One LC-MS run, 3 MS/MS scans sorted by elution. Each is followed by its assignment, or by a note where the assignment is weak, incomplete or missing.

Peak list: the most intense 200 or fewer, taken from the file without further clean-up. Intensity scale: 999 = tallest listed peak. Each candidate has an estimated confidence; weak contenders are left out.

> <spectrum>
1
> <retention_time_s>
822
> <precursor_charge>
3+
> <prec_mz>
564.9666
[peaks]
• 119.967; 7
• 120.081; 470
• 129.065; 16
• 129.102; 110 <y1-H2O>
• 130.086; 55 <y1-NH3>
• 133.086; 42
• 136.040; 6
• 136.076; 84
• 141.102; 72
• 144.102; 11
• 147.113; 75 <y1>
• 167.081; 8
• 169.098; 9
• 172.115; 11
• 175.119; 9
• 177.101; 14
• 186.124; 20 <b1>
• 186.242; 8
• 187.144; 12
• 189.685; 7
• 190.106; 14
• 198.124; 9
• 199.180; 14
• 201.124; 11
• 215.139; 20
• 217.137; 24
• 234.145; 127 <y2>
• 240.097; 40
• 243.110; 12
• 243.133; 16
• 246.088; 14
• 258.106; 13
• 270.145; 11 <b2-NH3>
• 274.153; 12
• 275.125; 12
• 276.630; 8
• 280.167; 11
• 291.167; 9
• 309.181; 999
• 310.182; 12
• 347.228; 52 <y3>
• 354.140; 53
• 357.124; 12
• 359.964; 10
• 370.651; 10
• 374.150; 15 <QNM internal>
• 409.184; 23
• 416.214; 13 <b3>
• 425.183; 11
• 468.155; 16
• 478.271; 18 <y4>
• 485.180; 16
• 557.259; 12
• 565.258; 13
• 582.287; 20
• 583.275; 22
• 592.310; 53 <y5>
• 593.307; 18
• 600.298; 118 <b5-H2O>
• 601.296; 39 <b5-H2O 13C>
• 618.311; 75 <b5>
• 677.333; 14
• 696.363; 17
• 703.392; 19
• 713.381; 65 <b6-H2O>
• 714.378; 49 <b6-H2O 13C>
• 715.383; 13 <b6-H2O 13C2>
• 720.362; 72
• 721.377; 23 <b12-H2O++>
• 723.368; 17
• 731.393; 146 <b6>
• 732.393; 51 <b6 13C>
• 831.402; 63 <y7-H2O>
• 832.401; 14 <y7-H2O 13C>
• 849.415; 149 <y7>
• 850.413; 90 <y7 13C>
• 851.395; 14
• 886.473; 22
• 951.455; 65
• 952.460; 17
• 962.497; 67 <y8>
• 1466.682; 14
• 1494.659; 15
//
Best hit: (cam)-KTETTLIEQNMLSK (prob. 0.70); alternatively K(cam)TETTLIEQNMLSK (prob. 0.05)
The doubt is over which residue is modified.

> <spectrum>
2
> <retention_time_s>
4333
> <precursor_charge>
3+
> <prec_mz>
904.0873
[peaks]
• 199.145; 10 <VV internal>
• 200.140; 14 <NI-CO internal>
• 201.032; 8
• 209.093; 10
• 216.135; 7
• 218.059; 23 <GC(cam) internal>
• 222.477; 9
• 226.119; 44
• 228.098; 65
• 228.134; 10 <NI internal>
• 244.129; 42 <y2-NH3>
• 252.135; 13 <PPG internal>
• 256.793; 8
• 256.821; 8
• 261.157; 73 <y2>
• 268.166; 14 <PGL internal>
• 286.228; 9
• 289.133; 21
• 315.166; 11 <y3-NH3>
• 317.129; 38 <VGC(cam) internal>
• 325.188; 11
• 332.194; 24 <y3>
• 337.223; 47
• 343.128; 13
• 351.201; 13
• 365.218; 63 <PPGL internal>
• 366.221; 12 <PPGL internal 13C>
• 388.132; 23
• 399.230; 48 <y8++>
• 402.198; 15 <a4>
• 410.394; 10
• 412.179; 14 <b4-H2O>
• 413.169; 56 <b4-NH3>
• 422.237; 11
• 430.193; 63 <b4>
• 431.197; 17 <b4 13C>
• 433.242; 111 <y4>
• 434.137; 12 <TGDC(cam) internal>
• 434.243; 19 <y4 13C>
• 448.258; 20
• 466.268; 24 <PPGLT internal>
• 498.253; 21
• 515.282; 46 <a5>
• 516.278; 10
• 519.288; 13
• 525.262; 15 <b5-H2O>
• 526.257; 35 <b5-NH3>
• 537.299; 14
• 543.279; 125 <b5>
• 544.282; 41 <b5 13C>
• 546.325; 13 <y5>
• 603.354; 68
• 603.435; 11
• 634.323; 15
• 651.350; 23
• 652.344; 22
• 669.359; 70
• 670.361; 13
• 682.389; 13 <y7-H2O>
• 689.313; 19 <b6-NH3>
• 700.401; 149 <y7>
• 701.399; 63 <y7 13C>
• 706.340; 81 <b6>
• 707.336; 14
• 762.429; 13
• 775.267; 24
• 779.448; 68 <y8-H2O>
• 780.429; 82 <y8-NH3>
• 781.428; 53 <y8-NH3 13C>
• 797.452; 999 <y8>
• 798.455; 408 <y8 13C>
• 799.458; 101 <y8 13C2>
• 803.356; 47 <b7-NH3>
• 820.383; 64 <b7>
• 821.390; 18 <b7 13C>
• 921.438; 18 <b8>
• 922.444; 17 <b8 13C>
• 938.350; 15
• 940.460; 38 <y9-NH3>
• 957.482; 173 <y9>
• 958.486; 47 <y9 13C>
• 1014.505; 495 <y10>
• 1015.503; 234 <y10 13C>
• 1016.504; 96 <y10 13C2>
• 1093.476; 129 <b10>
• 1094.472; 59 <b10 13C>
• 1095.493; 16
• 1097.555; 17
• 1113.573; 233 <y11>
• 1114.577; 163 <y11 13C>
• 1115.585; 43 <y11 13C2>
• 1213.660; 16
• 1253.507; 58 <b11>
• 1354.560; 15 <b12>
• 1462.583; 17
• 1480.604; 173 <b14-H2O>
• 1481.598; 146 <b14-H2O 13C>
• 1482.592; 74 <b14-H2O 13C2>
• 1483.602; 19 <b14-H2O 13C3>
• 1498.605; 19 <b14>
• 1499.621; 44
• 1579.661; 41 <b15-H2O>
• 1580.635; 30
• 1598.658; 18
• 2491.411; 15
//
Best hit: LN(deam)SNIYNTGDC(cam)TGSVVGC(cam)PPGLTANK (prob. 0.50); alternatively LNSN(deam)IYNTGDC(cam)TGSVVGC(cam)PPGLTANK (prob. 0.45)
The doubt is over which residue is modified.

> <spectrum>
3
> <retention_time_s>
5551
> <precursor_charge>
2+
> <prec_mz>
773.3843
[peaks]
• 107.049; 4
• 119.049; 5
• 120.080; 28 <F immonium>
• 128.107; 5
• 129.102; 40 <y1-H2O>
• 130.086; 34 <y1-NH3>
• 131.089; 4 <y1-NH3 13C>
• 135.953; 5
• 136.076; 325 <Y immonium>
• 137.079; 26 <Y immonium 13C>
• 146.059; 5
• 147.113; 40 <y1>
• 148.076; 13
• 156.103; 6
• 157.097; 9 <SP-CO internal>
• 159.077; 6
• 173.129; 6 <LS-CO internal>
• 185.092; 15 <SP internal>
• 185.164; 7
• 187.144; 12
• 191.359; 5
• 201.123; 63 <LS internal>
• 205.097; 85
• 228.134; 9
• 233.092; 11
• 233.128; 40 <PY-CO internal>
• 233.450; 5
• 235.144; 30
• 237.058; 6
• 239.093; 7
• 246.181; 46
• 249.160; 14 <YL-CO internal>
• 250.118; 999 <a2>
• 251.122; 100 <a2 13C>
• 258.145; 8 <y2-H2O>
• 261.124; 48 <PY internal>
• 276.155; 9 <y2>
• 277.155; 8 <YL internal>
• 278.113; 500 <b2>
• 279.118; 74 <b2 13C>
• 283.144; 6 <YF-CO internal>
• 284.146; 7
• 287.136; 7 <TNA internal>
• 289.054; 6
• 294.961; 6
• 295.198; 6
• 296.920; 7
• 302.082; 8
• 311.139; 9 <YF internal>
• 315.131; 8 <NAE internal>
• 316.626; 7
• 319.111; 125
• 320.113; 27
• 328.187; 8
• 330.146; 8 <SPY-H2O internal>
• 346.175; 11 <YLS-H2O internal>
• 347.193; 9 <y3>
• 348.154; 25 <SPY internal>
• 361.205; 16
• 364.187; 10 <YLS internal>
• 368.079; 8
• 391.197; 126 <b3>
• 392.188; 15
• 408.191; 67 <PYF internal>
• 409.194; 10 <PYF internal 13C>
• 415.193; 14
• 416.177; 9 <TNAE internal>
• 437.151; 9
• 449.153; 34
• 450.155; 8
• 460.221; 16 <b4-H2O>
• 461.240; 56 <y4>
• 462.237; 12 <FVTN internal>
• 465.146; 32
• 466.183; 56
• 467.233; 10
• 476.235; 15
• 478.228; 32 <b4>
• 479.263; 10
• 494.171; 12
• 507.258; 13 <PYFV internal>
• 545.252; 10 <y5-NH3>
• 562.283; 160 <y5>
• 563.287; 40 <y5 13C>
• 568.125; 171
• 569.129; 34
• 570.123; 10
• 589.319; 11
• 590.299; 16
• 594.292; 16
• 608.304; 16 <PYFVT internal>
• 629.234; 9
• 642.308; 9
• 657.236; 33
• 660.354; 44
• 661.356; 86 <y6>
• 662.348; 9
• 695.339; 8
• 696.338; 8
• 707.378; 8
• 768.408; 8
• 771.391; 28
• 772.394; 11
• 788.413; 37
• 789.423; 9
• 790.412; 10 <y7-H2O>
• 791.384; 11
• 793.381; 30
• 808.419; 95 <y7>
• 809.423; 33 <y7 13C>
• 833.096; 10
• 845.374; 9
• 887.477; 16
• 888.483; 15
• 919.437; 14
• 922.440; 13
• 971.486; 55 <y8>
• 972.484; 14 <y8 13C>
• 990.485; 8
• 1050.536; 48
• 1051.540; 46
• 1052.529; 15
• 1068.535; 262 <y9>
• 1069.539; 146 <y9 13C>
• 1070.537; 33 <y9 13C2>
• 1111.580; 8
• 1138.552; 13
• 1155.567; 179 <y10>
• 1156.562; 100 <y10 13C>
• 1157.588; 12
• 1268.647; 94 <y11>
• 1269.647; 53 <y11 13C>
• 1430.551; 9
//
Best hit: (cam)-GYLSPYFVTNAEK (prob. 0.70)

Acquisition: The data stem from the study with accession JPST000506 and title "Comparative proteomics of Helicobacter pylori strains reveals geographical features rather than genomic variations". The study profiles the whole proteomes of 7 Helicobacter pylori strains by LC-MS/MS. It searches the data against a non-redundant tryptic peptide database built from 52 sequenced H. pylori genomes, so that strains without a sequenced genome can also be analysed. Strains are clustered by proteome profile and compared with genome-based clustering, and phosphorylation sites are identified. The proteins were cleaved with trypsin.